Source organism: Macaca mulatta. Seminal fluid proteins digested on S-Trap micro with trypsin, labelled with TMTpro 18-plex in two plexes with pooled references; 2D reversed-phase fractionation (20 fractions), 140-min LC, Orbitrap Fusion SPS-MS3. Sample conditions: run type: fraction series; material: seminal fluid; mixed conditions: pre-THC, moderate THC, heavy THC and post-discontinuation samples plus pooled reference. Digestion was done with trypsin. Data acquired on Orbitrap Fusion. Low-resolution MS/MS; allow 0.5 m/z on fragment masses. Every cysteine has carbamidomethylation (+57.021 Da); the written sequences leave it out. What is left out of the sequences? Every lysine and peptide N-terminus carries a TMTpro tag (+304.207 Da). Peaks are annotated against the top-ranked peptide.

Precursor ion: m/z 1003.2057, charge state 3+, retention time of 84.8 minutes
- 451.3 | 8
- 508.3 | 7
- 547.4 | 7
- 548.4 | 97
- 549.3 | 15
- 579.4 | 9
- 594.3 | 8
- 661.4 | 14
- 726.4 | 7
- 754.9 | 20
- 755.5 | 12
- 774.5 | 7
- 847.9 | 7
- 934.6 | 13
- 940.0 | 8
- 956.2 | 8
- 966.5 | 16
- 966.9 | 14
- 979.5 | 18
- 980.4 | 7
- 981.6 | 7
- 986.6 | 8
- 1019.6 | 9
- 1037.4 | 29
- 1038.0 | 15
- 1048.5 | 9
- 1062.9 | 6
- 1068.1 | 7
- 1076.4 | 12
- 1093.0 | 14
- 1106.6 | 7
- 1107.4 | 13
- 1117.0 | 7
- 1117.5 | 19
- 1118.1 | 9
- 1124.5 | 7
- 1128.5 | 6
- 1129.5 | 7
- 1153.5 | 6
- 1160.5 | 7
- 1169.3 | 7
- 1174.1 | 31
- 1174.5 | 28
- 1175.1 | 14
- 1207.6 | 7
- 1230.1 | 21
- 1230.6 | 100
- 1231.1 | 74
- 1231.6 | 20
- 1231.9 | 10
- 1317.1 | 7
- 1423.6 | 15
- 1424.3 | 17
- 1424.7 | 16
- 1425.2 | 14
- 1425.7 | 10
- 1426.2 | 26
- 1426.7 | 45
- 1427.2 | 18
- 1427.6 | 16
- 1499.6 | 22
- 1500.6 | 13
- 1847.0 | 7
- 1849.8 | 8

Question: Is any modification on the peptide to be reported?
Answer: None.

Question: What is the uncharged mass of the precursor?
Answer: The value is 3006.595 Da, the product of (m/z − 1.00728) and 3.

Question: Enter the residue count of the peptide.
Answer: Its length is 19 residues.

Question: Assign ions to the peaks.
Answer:
y1	451.3
y2	548.4
y2 isotope	549.3
b3	594.3
y3	661.4
y8++	754.9
y4	774.5
y10++	847.9
y5	934.6
b12++	966.5
b14++	1037.4
y7	1076.4
y14++	1107.4
b15++	1117.5
b16++	1174.1
y16++	1207.6
b17++	1230.6
y18++	1317.1
b11	1499.6
b11 isotope	1500.6

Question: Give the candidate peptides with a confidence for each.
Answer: AAFAECCQAADKAACLLPK [near certain, 99%]

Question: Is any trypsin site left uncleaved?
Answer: 1 skipped, after K12.